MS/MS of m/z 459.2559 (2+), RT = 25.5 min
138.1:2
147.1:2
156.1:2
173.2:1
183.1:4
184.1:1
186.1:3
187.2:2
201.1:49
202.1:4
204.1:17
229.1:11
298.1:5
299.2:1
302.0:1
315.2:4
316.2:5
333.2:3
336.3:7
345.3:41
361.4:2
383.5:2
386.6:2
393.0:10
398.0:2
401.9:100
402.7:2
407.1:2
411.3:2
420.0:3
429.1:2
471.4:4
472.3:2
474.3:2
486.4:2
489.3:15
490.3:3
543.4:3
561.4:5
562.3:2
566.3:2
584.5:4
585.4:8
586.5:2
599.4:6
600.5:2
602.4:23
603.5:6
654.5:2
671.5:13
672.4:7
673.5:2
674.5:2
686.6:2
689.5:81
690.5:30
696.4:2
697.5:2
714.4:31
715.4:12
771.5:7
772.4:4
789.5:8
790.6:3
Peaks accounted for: 186.1 y2-H2O, 201.1 a2, 204.1 y2, 229.1 b2, 298.1 b3-H2O, 315.2 y3-H2O, 333.2 y3, 345.3 y6²⁺, 393.0 y7-H2O²⁺, 401.9 y7²⁺, 471.4 y4-H2O, 489.3 y4, 490.3 y4 isotope, 584.5 y5-H2O, 602.4 y5, 603.5 y5 isotope, 671.5 y6-H2O, 689.5 y6, 690.5 y6 isotope, 714.4 b6, 715.4 b6 isotope, 771.5 b7, 772.4 b7 isotope
Possible sequences:
* DLSLREGK: 99%
Modified residues: none
Chemical formula: C38H68N12O14
Precursor mass error: -0.6 ppm
Matched intensity: 80%
Bond coverage: 7 of 7
Protein match: Afamin (AFM, P43652)
Observed mass: 916.497 Da

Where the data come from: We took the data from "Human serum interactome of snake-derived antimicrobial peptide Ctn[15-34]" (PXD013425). The sample under study is from Homo sapiens. The study identifies human serum proteins that bind the snake-derived antimicrobial peptide Ctn[15-34], to understand its serum stability. Serum proteins were captured by affinity purification using a biotinylated Ahx-Ctn[15-34] bait, compared with control pull-downs, in triplicate. The proteins had been digested by trypsin. Instrument: LTQ Orbitrap Velos (fragmentation by CID). Low-resolution MS/MS; allow 0.5 m/z on fragment masses.